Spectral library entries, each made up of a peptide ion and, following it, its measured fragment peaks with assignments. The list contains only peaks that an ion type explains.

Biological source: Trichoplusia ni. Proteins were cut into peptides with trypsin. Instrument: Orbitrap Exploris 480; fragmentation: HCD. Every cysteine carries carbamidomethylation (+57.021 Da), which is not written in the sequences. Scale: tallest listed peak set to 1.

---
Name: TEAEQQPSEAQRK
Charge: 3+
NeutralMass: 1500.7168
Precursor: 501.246
m_z: [129.102,167.081,173.092,183.076,185.092,201.087,203.103,213.087,231.097,240.098,257.124,258.108,284.124,302.134,303.213,329.146,408.222,431.175,431.272,457.203,463.247,463.739,527.275,527.769,536.281,559.237,591.797,600.803,627.809,631.357,636.321,669.336,718.384,797.429,798.418,815.437,925.478,926.469,943.497,1054.530,1071.557]
I: [0.03,0.02,0.11,0.02,0.13,0.14,0.64,0.04,0.33,0.15,0.13,0.07,0.02,0.07,0.04,0.13,0.16,0.03,0.04,0.04,0.06,0.14,0.06,0.12,0.05,0.02,0.04,0.05,0.04,0.09,0.14,0.02,0.14,0.05,0.06,1.00,0.02,0.05,0.14,0.03,0.03]
ann: ["y1-H2O","internal PS-H2O","internal EA-CO","internal EA-H2O","internal PS","internal EA","a2","b2-H2O","b2","internal EQ-H2O","internal QQ","internal EQ","b3-H2O","b3","y2","internal AEQ","y7++","b4","y3","internal AEQQ","y8-H2O++","y8-NH3++","y9-H2O++","y9-NH3++","y9++","b5","y10-H2O++","y10++","y11-NH3++","y5","y11++","internal PSEAQR","y6","y7-H2O","y7-NH3","y7","y8-H2O","y8-NH3","y8","y9-NH3","y9"]
Probability: 99%

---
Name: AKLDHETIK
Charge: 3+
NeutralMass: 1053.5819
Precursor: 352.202
m_z: [129.102,130.086,147.113,183.113,200.139,201.124,229.118,242.186,253.094,260.197,267.109,283.158,314.177,328.523,346.200,346.526,347.681,361.245,362.685,366.177,368.156,371.689,382.137,389.198,398.206,419.228,428.231,472.275,483.184,483.770,490.286,492.280,494.275,495.221,565.311,627.347,724.362,742.373,795.399,855.456]
I: [1.00,0.23,0.24,0.04,0.03,0.03,0.04,0.01,0.03,0.04,0.02,0.02,0.11,0.03,0.01,0.02,0.01,0.04,0.03,0.04,0.02,0.07,0.02,0.03,0.01,0.04,0.17,0.03,0.04,0.03,0.06,0.04,0.01,0.04,0.02,0.08,0.05,0.10,0.02,0.03]
ann: ["y1-H2O","y1-NH3","y1","b2-NH3","b2","internal LD-CO","internal LD","y2-H2O","internal DH","y2","internal HE","b5++","y5++","y8+++","parent-H2O+++","parent-NH3+++","b6++","y3","y6-H2O++","internal LDH","internal HET","y6++","internal DHE","b7-H2O++","b7++","y7-H2O++","y7++","y4-H2O","internal DHET","y8-NH3++","y4","y8++","internal KLDH","internal LDHE","b5","y5","y6-H2O","y6","b7","y7"]
Probability: 99%

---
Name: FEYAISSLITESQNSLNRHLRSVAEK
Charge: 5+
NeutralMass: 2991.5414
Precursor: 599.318
m_z: [120.081,129.102,130.086,136.076,147.113,173.129,187.144,201.124,203.102,215.139,231.098,235.107,249.122,258.144,277.118,440.182,511.219,580.315,623.329,624.305,657.012,661.882,693.323,694.705,695.040,732.399,762.425,780.354,790.425,826.457,861.449,869.968,925.490,934.487,976.014,985.012,1041.554]
I: [0.56,0.21,0.15,0.33,0.26,0.08,0.11,0.07,0.26,0.07,0.21,0.12,0.18,0.06,0.23,0.14,0.25,0.41,0.28,0.09,1.00,0.06,0.10,0.30,0.43,0.07,0.15,0.09,0.06,0.12,0.22,0.64,0.08,0.29,0.07,0.56,0.08]
ann: ["F immonium","y1-H2O","y1-NH3","Y immonium","y1","internal IS-CO","internal IT-CO","internal IS","internal TE-CO","internal IT","internal TE","internal YA","a2","y2-H2O","b2","b3","b4","y15+++","y16+++","b5","y17+++","y11++","b6-H2O","y18+++","y18+++ iso1","y19+++","y13++","b7-H2O","y21+++","y14++","y15-NH3++","y15++","y16-H2O++","y16++","y17-H2O++","y17++","y18++"]
Probability: 99%

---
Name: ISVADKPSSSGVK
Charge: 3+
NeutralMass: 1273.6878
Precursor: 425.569
m_z: [129.102,130.087,147.113,173.128,183.113,187.108,201.124,395.227,488.260,537.788,564.307,581.308,661.351,789.442,904.479,975.516]
I: [0.69,0.21,0.35,0.79,0.11,0.35,0.13,0.11,0.30,0.21,0.10,0.40,1.00,0.13,0.13,0.33]
ann: ["y1-H2O","y1-NH3","y1","a2","b2-H2O","y4-NH3++","b2","y8++","y10++","y11++","y6","y12++","y7","y8","y9","y10"]
Probability: 99%